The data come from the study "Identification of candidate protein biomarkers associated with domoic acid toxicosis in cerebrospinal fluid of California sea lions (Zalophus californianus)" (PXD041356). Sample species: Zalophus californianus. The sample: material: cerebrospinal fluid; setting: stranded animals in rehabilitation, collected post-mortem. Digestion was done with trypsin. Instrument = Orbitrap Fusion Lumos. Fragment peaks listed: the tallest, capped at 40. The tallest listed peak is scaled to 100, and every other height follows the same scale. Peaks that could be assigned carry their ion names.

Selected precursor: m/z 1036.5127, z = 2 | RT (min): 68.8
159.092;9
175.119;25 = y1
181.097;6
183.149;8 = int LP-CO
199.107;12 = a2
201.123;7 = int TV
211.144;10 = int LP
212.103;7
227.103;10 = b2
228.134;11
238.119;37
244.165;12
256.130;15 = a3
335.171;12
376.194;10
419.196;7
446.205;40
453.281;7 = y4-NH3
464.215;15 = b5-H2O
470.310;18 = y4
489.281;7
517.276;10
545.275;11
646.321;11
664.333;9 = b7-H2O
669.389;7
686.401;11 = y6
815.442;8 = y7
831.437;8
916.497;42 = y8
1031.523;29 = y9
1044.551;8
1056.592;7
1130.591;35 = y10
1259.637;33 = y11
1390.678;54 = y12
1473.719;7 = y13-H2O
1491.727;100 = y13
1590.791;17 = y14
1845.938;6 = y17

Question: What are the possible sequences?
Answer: EPGPTVTMEVDTECLPVVR (confidence 99%)

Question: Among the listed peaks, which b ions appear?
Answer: b2.